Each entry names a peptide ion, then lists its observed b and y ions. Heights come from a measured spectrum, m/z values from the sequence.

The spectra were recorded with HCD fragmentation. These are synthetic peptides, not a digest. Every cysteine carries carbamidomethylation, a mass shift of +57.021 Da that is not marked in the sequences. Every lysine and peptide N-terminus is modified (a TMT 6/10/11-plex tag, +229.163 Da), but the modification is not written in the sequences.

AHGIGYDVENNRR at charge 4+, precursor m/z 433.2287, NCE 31
mz 175.119 intens 8.0 = y_1
mz 187.107 intens 2.0 = y_4+++
mz 219.637 intens 43.0 = b_2++
mz 248.147 intens 28.0 = b_3++
mz 280.157 intens 8.0 = y_4++
mz 301.207 intens 14.0 = b_1
mz 304.690 intens 3.0 = b_4++
mz 333.200 intens 7.0 = b_5++
mz 344.678 intens 2.0 = y_5++
mz 394.212 intens 36.0 = y_6++
mz 414.732 intens 1.0 = b_6++
mz 438.266 intens 13.0 = b_2
mz 451.726 intens 14.0 = y_7++
mz 472.245 intens 11.0 = b_7++
mz 477.236 intens 2.0 = y_12+++
mz 495.288 intens 43.0 = b_3
mz 521.780 intens 1.0 = b_8++
mz 533.257 intens 11.0 = y_8++
mz 559.306 intens 1.0 = y_4
mz 561.768 intens 100.0 = y_9++
mz 608.372 intens 1.0 = b_4
mz 618.310 intens 11.0 = y_10++
mz 646.821 intens 19.0 = y_11++
mz 665.393 intens 3.0 = b_5
mz 688.349 intens 2.0 = y_5

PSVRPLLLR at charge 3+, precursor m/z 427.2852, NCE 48
mz 175.119 intens 100.0 = y_1
mz 288.203 intens 13.0 = y_2
mz 306.216 intens 2.0 = y_5++
mz 327.223 intens 1.0 = b_1
mz 335.216 intens 14.0 = b_4++
mz 383.742 intens 8.0 = b_5++
mz 401.287 intens 18.0 = y_3
mz 414.255 intens 67.0 = b_2
mz 433.800 intens 2.0 = y_7++
mz 440.284 intens 9.0 = b_6++
mz 477.316 intens 2.0 = y_8++
mz 496.826 intens 1.0 = b_7++
mz 513.323 intens 13.0 = b_3
mz 514.371 intens 15.0 = y_4
mz 611.424 intens 34.0 = y_5
mz 766.477 intens 1.0 = b_5
mz 879.561 intens 1.0 = b_6

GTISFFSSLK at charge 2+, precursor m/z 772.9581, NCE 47
mz 287.192 intens 46.0 = b_1
mz 376.276 intens 61.0 = y_1
mz 388.239 intens 100.0 = b_2
mz 489.360 intens 16.0 = y_2
mz 501.323 intens 48.0 = b_3
mz 576.392 intens 15.0 = y_3
mz 588.355 intens 68.0 = b_4
mz 663.424 intens 17.0 = y_4
mz 735.424 intens 31.0 = b_5
mz 810.492 intens 9.0 = y_5
mz 882.492 intens 11.0 = b_6
mz 957.561 intens 5.0 = y_6
mz 969.524 intens 8.0 = b_7
mz 1044.593 intens 4.0 = y_7
mz 1056.556 intens 3.0 = b_8

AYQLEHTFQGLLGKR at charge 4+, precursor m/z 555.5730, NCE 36
mz 175.119 intens 8.0 = y_1
mz 301.207 intens 7.0 = b_1
mz 351.745 intens 1.0 = y_4++
mz 408.287 intens 1.0 = y_5++
mz 436.798 intens 8.0 = y_6++
mz 462.612 intens 19.0 = y_10+++
mz 464.271 intens 21.0 = b_2
mz 486.261 intens 20.0 = b_6++
mz 500.827 intens 17.0 = y_7++
mz 505.626 intens 1.0 = y_11+++
mz 536.785 intens 10.0 = b_7++
mz 543.321 intens 2.0 = y_12+++
mz 574.361 intens 59.0 = y_8++
mz 589.398 intens 2.0 = y_3
mz 592.329 intens 59.0 = b_3
mz 610.319 intens 2.0 = b_8++
mz 624.885 intens 100.0 = y_9++
mz 640.362 intens 2.0 = y_14+++
mz 674.348 intens 2.0 = b_9++
mz 682.391 intens 5.0 = b_14+++
mz 693.414 intens 49.0 = y_10++
mz 702.482 intens 2.0 = y_4
mz 702.859 intens 7.0 = b_10++
mz 705.413 intens 31.0 = b_4
mz 757.936 intens 19.0 = y_11++
mz 814.478 intens 6.0 = y_12++
mz 834.456 intens 56.0 = b_5
mz 872.588 intens 4.0 = y_6
mz 1000.646 intens 2.0 = y_7
mz 1147.715 intens 3.0 = y_8
mz 1248.763 intens 2.0 = y_9

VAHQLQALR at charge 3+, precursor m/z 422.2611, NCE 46
mz 175.119 intens 39.0 = y_1
mz 269.171 intens 6.0 = b_3++
mz 288.203 intens 5.0 = y_2
mz 329.239 intens 96.0 = b_1
mz 333.200 intens 5.0 = b_4++
mz 359.240 intens 9.0 = y_3
mz 389.742 intens 1.0 = b_5++
mz 400.276 intens 100.0 = b_2
mz 487.299 intens 10.0 = y_4
mz 537.335 intens 15.0 = b_3
mz 600.383 intens 7.0 = y_5
mz 728.441 intens 2.0 = y_6

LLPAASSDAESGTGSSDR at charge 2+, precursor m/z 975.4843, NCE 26
mz 175.119 intens 19.0 = y_1
mz 343.254 intens 32.0 = b_1
mz 456.338 intens 100.0 = b_2
mz 624.428 intens 5.0 = b_4
mz 679.301 intens 2.0 = y_7
mz 695.465 intens 7.0 = b_5
mz 747.819 intens 4.0 = y_16++
mz 766.333 intens 9.0 = y_8
mz 782.497 intens 3.0 = b_6
mz 804.361 intens 7.0 = y_17++
mz 895.375 intens 1.0 = y_9
mz 984.556 intens 22.0 = b_8
mz 1081.439 intens 2.0 = y_11
mz 1168.471 intens 2.0 = y_12
mz 1184.636 intens 5.0 = b_10
mz 1255.503 intens 4.0 = y_13
mz 1271.668 intens 2.0 = b_11
mz 1326.540 intens 3.0 = y_14
mz 1494.630 intens 25.0 = y_16
mz 1607.714 intens 6.0 = y_17
mz 1775.850 intens 2.0 = b_17

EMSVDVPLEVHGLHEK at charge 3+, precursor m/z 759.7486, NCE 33
mz 321.692 intens 7.1 = y_3++
mz 359.213 intens 14.3 = b_1
mz 376.276 intens 28.6 = y_1
mz 406.745 intens 21.4 = y_5++
mz 475.274 intens 85.7 = y_6++
mz 490.253 intens 14.3 = b_2
mz 505.318 intens 42.8 = y_2
mz 524.809 intens 28.6 = y_7++
mz 642.377 intens 71.4 = y_3
mz 676.354 intens 7.1 = b_4
mz 694.398 intens 28.6 = y_10++
mz 733.382 intens 21.4 = b_11++
mz 743.933 intens 21.4 = y_11++
mz 755.461 intens 21.4 = y_4
mz 761.892 intens 42.8 = b_12++
mz 791.381 intens 85.7 = b_5
mz 812.483 intens 71.4 = y_5
mz 818.434 intens 21.4 = b_13++
mz 890.449 intens 100.0 = b_6
mz 949.542 intens 35.7 = y_6
mz 1048.610 intens 7.1 = y_7
mz 1100.586 intens 7.1 = b_8
mz 1229.629 intens 21.4 = b_9
mz 1328.697 intens 21.4 = b_10

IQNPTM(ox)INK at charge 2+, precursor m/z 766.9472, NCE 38
mz 343.254 intens 94.0 = b_1
mz 376.276 intens 42.0 = y_1
mz 471.313 intens 95.0 = b_2
mz 474.773 intens 3.0 = y_6++
mz 490.319 intens 56.0 = y_2
mz 585.356 intens 100.0 = b_3
mz 603.403 intens 30.0 = y_3
mz 682.409 intens 7.0 = b_4
mz 750.438 intens 4.0 = y_4
mz 783.456 intens 17.0 = b_5
mz 851.486 intens 3.0 = y_5
mz 930.492 intens 6.0 = b_6
mz 948.539 intens 13.0 = y_6
mz 1043.576 intens 3.0 = b_7
mz 1062.582 intens 5.0 = y_7
mz 1157.619 intens 3.0 = b_8
mz 1190.640 intens 5.0 = y_8